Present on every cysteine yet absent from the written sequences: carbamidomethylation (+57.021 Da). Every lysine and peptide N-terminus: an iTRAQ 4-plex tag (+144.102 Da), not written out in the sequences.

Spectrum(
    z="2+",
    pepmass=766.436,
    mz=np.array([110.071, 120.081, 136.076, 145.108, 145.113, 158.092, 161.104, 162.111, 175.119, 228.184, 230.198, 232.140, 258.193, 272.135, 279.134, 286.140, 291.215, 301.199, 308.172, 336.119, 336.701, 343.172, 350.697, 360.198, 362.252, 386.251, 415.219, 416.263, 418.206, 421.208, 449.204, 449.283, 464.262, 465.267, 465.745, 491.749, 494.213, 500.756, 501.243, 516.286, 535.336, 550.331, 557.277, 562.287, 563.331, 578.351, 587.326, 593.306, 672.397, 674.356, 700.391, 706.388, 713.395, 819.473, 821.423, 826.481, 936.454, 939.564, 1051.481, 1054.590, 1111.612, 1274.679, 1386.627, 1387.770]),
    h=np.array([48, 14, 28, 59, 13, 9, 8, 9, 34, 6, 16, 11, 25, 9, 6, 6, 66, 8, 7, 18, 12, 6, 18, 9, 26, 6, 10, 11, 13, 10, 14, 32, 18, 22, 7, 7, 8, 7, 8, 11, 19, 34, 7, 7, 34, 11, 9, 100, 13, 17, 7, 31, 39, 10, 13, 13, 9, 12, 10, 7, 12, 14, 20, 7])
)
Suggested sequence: IYGDIIYTSAK (confidence 99%)
Chemical formula: C66[13C]6H114N14[15N]2O20
Explained intensity: 51%
Bond coverage: 10 of 10
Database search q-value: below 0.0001
Protein match: Succinate-semialdehyde dehydrogenase, mitochondrial (Aldh5a1, Q8BWF0)
Position in protein: 162-172
Organism: Mus musculus
Identified fragments: 136.076: immonium Y; 145.108: whole tag; 230.198: a1+; 258.193: b1+; 286.140: GDI internal; 291.215: y1+; 336.119: YGD internal; 362.252: y2+; 449.204: YGDI internal; 449.283: y3+; 550.331: y4+; 593.306: b4+; 706.388: b5+; 713.395: y5+; 819.473: b6+; 826.481: y6+; 939.564: y7+; 1054.590: y8+; 1111.612: y9+; 1274.679: y10+

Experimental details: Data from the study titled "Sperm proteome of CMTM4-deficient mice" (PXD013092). Material from Mus musculus was analysed. Sample details: material: sperm; itraq mix: Cmtm4 knockout and wild type. Proteolysis: trypsin. Spectra were acquired on Q Exactive.